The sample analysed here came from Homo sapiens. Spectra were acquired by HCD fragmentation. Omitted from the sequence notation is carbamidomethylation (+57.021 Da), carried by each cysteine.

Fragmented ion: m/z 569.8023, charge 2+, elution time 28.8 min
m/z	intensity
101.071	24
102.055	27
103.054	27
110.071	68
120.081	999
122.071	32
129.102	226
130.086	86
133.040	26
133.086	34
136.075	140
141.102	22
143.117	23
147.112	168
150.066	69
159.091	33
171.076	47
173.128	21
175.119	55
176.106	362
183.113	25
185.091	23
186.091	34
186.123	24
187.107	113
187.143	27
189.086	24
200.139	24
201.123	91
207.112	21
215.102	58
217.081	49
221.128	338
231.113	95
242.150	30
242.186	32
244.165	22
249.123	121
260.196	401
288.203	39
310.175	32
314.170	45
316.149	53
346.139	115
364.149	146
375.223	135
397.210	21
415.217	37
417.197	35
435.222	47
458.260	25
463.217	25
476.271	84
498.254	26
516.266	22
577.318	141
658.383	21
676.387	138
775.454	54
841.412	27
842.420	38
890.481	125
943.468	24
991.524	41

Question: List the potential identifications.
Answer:
1) FTDVVTTN[+0.9840]LK | 0.99

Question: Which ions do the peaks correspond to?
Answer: Imm-F 120.081, y2 260.196, a2 221.128, y1-H2O 129.102, y1 147.112, b3 364.149, y5 577.318, y6 676.387, y3 375.223, y8 890.481, b2 249.123, b3-H2O 346.139, internal-DV-CO 187.107, b2-H2O 231.113, internal-VT 201.123, y1-NH3 130.086, y4 476.271, internal-DV 215.102, y7 775.454, internal-TDV 316.149, internal-TD 217.081, a4 435.222, internal-DVV 314.170, y9 991.524, internal-TDVV 415.217, internal-VTTN[+0.9840] 417.197, y2-H2O 242.186, b4 463.217, internal-VT-H2O 183.113, y4-H2O 458.260, internal-TD-CO 189.086, internal-VT-CO 173.128

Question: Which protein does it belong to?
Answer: Vesicle-associated membrane protein-associated protein A (VAPA, Q9P0L0), residues 29 to 38 (other genes whose proteins hold it: 1).

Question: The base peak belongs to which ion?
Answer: Peak at m/z 120.081, assigned Imm-F: the immonium ion of phenylalanine.

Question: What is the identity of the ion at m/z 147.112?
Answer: The m/z 147.112 peak is y1, meaning the last residue (K), charge 1+.

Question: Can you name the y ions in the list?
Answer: y1, y2, y3, y4, y5, y6, y7, y8 and y9.